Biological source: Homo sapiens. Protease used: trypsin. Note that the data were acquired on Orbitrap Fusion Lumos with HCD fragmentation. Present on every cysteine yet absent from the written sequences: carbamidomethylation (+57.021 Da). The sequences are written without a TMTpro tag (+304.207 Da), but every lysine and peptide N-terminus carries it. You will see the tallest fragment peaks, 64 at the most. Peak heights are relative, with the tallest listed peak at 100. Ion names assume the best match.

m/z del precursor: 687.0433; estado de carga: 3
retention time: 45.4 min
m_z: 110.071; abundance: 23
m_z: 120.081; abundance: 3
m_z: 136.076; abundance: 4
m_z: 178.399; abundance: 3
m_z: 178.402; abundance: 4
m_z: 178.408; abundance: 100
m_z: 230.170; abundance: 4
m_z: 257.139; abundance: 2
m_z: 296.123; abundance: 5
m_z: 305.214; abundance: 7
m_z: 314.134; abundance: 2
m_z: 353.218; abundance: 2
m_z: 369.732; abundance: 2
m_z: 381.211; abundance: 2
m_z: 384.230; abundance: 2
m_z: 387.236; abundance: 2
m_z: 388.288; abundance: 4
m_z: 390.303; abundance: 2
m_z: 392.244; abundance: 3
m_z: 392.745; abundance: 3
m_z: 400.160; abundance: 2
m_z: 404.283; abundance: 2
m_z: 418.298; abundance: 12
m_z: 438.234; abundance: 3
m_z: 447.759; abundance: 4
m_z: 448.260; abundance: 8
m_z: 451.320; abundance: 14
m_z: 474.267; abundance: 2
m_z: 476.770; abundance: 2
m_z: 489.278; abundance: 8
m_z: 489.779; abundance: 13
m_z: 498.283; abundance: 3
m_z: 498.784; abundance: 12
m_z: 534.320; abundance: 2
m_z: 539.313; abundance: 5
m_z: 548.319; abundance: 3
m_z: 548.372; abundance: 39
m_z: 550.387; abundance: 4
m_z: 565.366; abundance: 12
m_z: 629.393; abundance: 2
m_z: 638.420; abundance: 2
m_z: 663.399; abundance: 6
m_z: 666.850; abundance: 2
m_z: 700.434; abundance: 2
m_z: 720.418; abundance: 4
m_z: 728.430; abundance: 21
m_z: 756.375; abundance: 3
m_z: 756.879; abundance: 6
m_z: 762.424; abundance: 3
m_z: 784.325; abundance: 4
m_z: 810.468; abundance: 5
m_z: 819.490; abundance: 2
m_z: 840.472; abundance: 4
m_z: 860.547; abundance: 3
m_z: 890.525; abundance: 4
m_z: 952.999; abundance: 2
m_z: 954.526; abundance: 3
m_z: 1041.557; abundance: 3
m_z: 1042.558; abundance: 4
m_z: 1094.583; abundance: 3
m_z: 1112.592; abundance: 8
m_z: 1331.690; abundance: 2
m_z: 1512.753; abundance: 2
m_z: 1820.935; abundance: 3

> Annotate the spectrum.
110.071: Imm-H | 120.081: Imm-F | 136.076: Imm-Y | 296.123: internal PES-H2O | 305.214: cleaved tag | 314.134: internal PES | 390.303: a1 | 400.160: internal HFD | 418.298: b1 | 451.320: y1 | 474.267: y5++ | 548.372: y2 | 565.366: b2 | 663.399: y3 | 700.434: a3 | 728.430: b3 | 756.375: b10++ | 810.468: y4 | 954.526: b5 | 1041.557: b6 | 1042.558: b6 13C | 1094.583: b7-H2O | 1112.592: b7 | 1331.690: y9

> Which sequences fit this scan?
1) LFYPESAHFDPK: 99%

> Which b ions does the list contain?
b1, b2, b3, b5, b6, b7 and b10.

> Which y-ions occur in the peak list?
y1, y2, y3, y4, y5 and y9.